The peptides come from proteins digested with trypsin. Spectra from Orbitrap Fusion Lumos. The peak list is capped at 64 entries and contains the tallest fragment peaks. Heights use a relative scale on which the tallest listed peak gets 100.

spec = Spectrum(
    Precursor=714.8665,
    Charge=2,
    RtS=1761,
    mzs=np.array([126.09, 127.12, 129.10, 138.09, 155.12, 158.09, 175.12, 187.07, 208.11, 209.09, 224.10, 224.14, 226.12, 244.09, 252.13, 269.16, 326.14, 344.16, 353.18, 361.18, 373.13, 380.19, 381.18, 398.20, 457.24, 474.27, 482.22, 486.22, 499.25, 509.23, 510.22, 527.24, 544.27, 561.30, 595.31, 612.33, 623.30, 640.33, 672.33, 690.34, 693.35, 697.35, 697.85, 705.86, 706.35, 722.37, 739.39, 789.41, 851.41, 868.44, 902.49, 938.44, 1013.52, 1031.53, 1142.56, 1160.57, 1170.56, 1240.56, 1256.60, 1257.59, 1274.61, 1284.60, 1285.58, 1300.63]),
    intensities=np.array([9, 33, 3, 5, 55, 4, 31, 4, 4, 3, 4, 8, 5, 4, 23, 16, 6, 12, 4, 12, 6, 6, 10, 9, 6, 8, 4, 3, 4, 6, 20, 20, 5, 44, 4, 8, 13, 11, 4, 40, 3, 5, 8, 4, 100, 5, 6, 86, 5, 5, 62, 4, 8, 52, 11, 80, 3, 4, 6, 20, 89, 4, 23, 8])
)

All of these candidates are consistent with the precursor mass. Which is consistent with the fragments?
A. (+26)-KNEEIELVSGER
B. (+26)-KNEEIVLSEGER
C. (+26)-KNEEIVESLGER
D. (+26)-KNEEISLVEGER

C, which is (+26)-KNEEIVESLGER.

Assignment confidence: probable
Assignments: 127.12 = a1, 155.12 = b1, 158.09 = y1-NH3, 175.12 = y1, 187.07 = int GE, 244.09 = int NE, 252.13 = b2-NH3, 269.16 = b2, 344.16 = y3-NH3, 361.18 = y3, 373.13 = int NEE, 380.19 = b3-H2O, 381.18 = b3-NH3, 398.20 = b3, 457.24 = y4-NH3, 474.27 = y4, 486.22 = int NEEI, 499.25 = a4, 509.23 = b4-H2O, 510.22 = b4-NH3, 527.24 = b4, 544.27 = y5-NH3, 561.30 = y5, 612.33 = a5, 623.30 = b5-NH3, 640.33 = b5, 672.33 = y6-H2O, 690.34 = y6, 705.86 = parent-H2O(2+), 706.35 = parent-NH3(2+), 722.37 = b6-NH3, 739.39 = b6, 789.41 = y7, 851.41 = b7-NH3, 868.44 = b7, 902.49 = y8, 938.44 = b8-NH3, 1013.52 = y9-H2O, 1031.53 = y9, 1142.56 = y10-H2O, 1160.57 = y10, 1256.60 = y11-H2O, 1257.59 = y11-NH3, 1274.61 = y11